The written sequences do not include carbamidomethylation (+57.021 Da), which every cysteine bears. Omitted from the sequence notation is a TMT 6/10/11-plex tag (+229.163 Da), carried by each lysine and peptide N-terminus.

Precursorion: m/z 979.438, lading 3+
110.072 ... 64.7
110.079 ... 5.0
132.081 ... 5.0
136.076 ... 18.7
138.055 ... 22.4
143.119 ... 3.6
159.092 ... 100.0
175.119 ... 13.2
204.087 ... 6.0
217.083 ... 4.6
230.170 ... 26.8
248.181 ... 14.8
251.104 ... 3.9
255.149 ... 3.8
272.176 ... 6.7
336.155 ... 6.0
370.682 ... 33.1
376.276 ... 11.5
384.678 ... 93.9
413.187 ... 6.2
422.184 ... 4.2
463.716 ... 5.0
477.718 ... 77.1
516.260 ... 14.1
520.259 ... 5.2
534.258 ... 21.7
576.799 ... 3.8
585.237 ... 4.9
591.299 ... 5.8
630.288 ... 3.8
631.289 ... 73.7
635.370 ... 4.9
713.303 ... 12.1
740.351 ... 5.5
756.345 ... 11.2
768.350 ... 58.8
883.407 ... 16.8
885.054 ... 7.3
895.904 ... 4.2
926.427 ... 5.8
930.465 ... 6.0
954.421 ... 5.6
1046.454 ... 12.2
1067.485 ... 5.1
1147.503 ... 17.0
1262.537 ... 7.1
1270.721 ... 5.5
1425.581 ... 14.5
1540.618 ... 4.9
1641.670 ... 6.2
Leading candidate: GNDDHWIIDTDYDTYAVQYSCR
Conf.: 0.99
Modifications: only the fixed ones; Formula: C125[13C]4H183N32[15N]O44S; Theoretical neutral mass: 2935.2922 Da; Explained intensity: 78%; Bonds covered: 16 of 21; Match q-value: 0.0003; From protein: Retinol binding protein 4 (RBP4, M5AXY1); Residues: 118-139; Protein's organism: Felis catus; Stretches of unproven order: G1-D3, I8-D9, A16-V17, S20-C21
Peak identities: 110.072 immonium H; 136.076 immonium Y; 159.092 immonium W; 175.119 y1; 217.083 int. DT; 230.170 whole tag; 251.104 int. YS; 336.155 int. TYA; 384.678 b5(2+); 422.184 y3; 477.718 b6(2+); 516.260 b3; 534.258 b7(2+); 585.237 y4; 631.289 b4; 713.303 y5; 740.351 a5; 756.345 b11(2+); 768.350 b5; 883.407 y7; 926.427 a6; 954.421 b6; 1046.454 y8; 1147.503 y9; 1262.537 y10; 1540.618 y12; 1641.670 y13

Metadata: Biological source: Felis catus. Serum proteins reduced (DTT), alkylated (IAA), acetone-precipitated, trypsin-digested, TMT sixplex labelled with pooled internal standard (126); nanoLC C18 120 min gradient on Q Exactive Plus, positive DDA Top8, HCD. Recorded for this sample: material: serum. The protease used was trypsin.